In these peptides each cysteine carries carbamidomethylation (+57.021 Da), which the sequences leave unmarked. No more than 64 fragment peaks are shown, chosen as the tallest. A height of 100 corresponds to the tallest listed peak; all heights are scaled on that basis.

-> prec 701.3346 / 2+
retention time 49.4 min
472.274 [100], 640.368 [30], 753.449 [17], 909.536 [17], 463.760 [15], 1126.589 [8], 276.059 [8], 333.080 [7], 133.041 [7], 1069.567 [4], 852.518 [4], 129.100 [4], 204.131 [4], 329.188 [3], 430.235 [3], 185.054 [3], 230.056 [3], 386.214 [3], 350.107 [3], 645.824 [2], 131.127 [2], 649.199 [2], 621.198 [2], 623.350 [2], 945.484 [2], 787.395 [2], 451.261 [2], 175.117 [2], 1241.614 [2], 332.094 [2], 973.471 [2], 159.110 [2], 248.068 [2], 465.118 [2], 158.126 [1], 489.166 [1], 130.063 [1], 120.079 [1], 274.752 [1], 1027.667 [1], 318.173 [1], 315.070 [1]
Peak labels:
175.117: y1 +R
329.188: y3 +GP
430.235: y4 +T
640.368: y6 +PI
753.449: y7 +L
852.518: y8 +V
909.536: y9 +G
1069.567: y10 +C
1126.589: y11 +G
1241.614: y12 +D
276.059: b2 +CD
333.080: b3 +G
649.199: b6 +CGV
315.070: b3-H2O
133.041: a1
248.068: a2
Suggested sequence: CDGCGVLPITGPR
Assignment confidence: 0.99
Modifications: only the fixed ones | Formula: C57H96N18O19S2 | Monoisotopic mass: 1400.6541 Da | Mass error: +0.4 ppm | Explained intensity: 41% | Residues whose order the peaks leave open: P8-I9, G11-P12

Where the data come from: Source species: Arabidopsis thaliana. The study asks how the Arabidopsis circadian clock keeps a period near 24 h across ambient temperatures, focusing on the clock proteins TOC1 and PRR5 and their temperature-dependent degradation by the E3 ligase LKP2. These proteomics runs compare plants at 12 °C and 28 °C. For digestion, trypsin was used. Acquisition details: instrument Orbitrap Exploris 480, fragmentation HCD.